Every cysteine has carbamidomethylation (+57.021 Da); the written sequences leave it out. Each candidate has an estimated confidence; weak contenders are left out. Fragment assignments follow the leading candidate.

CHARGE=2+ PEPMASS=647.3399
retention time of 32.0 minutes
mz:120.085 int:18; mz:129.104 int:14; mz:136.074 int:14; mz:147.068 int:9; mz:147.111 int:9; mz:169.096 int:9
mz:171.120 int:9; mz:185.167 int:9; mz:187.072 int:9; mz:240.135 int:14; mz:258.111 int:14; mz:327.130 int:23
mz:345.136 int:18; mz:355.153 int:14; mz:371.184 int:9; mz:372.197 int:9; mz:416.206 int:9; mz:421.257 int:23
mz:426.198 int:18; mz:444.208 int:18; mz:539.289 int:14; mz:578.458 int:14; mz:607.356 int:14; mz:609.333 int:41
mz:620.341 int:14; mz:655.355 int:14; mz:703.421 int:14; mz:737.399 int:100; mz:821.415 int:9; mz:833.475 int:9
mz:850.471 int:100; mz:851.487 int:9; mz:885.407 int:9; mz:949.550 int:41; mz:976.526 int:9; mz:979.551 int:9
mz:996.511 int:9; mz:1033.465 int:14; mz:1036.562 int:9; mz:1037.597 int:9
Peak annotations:
| m/z | ion |
|---|---|
| 421.257 | y3 +VFR |
| 609.333 | y5 +ST |
| 737.399 | y6 +Q |
| 850.471 | y7 +L |
| 949.550 | y8 +V |
| 1036.562 | y9 +S |
| 187.072 | b2 +AD |
| 258.111 | b3 +A |
| 345.136 | b4 +S |
| 444.208 | b5 +V |
| 327.130 | b4-18 |
| 426.198 | b5-18 |
| 539.289 | b6-18 |
Suggested sequence: ADASVLQSTVFR, 0.99
Modified residues: none
Monoisotopic mass: 1292.6725 Da
Error: -5.6 ppm
Share of listed intensity explained: 59%
Cleavages seen: 7 of 11
Precursor neutral mass: 1292.665 Da
Order taken from the database: A1-D2, S8-T9, V10-R12

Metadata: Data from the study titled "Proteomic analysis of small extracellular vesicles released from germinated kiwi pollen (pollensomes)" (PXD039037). The sample was obtained from Actinidia chinensis. Recorded for this sample: material: extracellular vesicles from pollen; treatment: germinated pollen; medium: germination medium (10% sucrose, boric acid, calcium nitrate). Peptides were generated by digestion with trypsin. The mass spectrometer used for acquisition was TripleTOF 6600.